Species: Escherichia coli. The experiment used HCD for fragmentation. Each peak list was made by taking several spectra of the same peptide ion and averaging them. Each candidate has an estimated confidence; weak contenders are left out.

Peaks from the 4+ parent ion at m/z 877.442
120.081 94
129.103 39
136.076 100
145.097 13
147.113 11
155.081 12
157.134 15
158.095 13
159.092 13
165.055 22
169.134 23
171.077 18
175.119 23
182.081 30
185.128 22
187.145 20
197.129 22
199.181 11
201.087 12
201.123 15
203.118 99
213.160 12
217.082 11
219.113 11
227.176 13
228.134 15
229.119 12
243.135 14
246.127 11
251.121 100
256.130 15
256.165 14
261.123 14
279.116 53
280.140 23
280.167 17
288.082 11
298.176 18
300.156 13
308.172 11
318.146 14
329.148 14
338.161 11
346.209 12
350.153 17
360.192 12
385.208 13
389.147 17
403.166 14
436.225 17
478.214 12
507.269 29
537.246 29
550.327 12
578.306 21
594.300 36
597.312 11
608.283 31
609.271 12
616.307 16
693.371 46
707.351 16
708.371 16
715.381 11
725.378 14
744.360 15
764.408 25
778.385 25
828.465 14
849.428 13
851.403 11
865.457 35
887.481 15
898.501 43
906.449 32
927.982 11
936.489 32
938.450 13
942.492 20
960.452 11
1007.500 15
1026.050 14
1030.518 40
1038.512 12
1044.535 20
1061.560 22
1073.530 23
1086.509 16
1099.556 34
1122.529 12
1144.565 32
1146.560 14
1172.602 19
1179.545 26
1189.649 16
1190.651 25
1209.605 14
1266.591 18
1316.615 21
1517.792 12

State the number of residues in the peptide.
34 residues.

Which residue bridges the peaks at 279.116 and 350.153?
The peaks are 71.037 apart, matching alanine (A) with residue mass 71.037.

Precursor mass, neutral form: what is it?
It is 3505.739 Da, since (m/z − 1.00728) × 4 gives that value.

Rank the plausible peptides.
1. FMAQMLTHIAGDKPVTILTATSGDTGAAVAHAFY: 0.99

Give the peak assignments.
136.076: immonium Y, 251.121: a2, 120.081: immonium F, 279.116: b2, 1144.565: b10, 906.449: y9, 608.283: y5, 182.081: y1, 537.246: y4, 1179.545: y12, 778.385: y7, 280.140: internal-AHA, 1073.530: b9, 1061.560: b20-18^2+, 1316.615: b12, 298.176: internal-PVT, 1266.591: y13, 280.167: internal-PVT-18, 350.153: b3, 707.351: y6, 1007.500: y10, 1026.050: b19-18^2+, 329.148: y2, 849.428: y8, 478.214: b4, 1122.529: y11, 308.172: internal-VAH, 960.452: b8, 927.982: b17^2+

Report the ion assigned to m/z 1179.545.
m/z 1179.545 = y12; the last 12 residues (GDTGAAVAHAFY), charge 1+.

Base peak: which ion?
Peak at m/z 136.076, assigned immonium Y: the immonium ion of tyrosine.

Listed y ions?
y1, y2, y4, y5, y6, y7, y8, y9, y10, y11, y12 and y13.